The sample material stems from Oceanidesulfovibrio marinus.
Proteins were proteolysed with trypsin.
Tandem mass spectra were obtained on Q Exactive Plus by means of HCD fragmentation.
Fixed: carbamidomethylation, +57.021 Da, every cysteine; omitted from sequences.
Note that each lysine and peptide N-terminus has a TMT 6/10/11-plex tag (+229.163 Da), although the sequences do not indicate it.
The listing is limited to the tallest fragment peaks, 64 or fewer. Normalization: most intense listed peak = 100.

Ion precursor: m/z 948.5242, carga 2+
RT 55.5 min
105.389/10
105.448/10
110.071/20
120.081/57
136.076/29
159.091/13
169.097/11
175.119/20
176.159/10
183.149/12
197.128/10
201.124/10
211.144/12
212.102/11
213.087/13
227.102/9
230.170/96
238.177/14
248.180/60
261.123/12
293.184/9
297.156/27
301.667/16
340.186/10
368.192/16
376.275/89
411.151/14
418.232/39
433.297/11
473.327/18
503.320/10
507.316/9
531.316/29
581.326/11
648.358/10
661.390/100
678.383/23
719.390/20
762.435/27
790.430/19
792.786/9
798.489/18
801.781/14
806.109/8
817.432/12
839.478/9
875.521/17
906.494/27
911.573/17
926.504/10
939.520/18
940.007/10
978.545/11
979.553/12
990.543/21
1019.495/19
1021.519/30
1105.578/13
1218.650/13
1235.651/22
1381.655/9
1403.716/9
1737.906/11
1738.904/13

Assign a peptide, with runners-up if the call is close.
GMIFIDDLTPGMK
Reliability: 99%
Could also be: none close

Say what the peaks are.
120.081: immonium F
230.170: whole tag
376.275: y1
418.232: b2
503.320: a3
507.316: y2
531.316: b3
661.390: y4
678.383: b4
762.435: y5
875.521: y6
906.494: b6
939.520: prec-H2O 2+
940.007: prec-NH3 2+
990.543: y7
1021.519: b7
1105.578: y8
1218.650: y9
1235.651: b9

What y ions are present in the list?
y1, y2, y4, y5, y6, y7, y8 and y9.

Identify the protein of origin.
HDOD domain-containing protein (E8L03_10190, A0ABX6NF85), residues 2 to 14; number of other genes with the same peptide: 1.

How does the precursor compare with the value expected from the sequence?
m/z calculated: 948.5224. Resulting error: +1.9 ppm.

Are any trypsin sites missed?
It has none.